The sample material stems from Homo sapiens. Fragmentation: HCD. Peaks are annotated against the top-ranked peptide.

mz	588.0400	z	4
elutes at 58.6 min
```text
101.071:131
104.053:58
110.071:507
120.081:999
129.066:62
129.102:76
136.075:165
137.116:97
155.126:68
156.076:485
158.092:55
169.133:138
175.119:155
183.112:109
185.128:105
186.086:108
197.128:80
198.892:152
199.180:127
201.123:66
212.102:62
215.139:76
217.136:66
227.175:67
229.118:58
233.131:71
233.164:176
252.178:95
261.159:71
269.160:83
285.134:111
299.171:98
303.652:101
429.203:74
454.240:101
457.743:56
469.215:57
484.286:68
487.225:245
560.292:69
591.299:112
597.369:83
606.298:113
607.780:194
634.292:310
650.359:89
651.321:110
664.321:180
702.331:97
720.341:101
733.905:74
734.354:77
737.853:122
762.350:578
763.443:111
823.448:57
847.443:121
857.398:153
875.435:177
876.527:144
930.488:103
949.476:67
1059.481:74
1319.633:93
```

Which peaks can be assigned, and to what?
y1 +H 156.076 | y2 +L 269.160 | y4 +GQ 454.240 | y5 +H 591.299 | y6 +E 720.341 | y7 +H 857.398 | y7(2+) 429.203 | y10(2+) +DEL 607.780 | y11(2+) +L 664.321 | y12(2+) +F 737.853 | b4 487.225 | b5 +F 634.292 | b6 +Q 762.350 | b7 +I 875.435 | y6-H2O 702.331 | b4-H2O 469.215 | a5 606.298 | a6 734.354 | a7 847.443 | internal GQ-CO 158.092 | internal GQ 186.086 | internal LD-CO 201.123 | internal LD 229.118 | internal IF-CO 233.164 | internal IF 261.159 | internal GQL 299.171 | immonium Q 101.071 | immonium H 110.071 | immonium F 120.081

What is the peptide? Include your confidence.
NRESFQIFLDELHEHGQLH
Posterior probability: 99%

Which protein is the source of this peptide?
Pre-mRNA-processing factor 40 homolog A (PRPF40A, O75400), residues 610 to 628.

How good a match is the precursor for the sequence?
Calculated m/z: 588.0397; error: +0.5 ppm.

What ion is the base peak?
That peak, m/z 120.081, is immonium F: the immonium ion of phenylalanine.